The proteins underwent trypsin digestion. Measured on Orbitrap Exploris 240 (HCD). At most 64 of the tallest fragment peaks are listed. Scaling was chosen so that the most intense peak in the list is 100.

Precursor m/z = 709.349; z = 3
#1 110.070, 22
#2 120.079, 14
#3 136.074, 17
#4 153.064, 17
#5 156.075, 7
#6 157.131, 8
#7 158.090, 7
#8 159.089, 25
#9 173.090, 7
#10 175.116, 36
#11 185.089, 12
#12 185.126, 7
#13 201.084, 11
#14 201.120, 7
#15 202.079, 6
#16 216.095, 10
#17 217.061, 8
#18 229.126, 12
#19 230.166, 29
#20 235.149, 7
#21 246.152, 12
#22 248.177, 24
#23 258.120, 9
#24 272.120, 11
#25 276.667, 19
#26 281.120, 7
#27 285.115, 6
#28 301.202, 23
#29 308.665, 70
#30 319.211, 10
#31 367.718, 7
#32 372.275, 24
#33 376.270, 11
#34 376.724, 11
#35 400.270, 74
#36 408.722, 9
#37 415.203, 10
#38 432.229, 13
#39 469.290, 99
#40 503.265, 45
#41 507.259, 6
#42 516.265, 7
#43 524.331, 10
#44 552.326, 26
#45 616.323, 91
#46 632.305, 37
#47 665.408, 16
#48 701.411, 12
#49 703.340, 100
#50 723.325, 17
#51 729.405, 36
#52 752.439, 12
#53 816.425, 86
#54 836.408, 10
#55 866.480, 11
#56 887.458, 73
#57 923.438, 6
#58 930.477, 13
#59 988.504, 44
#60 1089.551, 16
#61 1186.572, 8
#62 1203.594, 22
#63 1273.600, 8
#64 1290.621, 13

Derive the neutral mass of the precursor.
With 1.00728 as the proton mass, (m/z − 1.00728) × 3 = 2125.025 Da.

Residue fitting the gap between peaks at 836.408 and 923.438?
The spacing comes out at 87.030. That corresponds to serine (S), residue mass 87.032.

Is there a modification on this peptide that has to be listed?
Yes. Present: a TMT 6/10/11-plex tag on the N-terminus, carbamidomethylation on C3 and dioxidation on M4.

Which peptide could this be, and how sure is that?
1. [+229.1629]-AVC[+57.0215]M[+31.9898]LSNTTAIAEAWAR (90%)

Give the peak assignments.
175.12	y1+
246.15	y2+
432.23	y3+
503.27	y4+
632.31	y5+
703.34	y6+
816.43	y7+
887.46	y8+
988.50	y9+
1089.55	y10+
1203.59	y11+
1290.62	y12+
301.20	b1+
400.27	b2+
723.33	b4+
836.41	b5+
923.44	b6+
158.09	y1-NH3+
229.13	y2-NH3+
415.20	y3-NH3+
1186.57	y11-NH3+
1273.60	y12-NH3+
372.28	a2+
157.13	internal-AI-CO
173.09	internal-TA
185.13	internal-AI
201.08	internal-AE
201.12	internal-LS
202.08	internal-SN
216.10	internal-NT
258.12	internal-AW
272.12	internal-AEA
159.09	imm W
230.17	intact tag

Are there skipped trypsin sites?
No site was missed.

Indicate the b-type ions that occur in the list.
b1, b2, b4, b5 and b6.

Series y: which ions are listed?
y1, y2, y3, y4, y5, y6, y7, y8, y9, y10, y11 and y12.

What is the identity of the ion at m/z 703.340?
The peak at m/z 703.340 comes from y6+, that is, the last 6 residues (AEAWAR), charge 1+.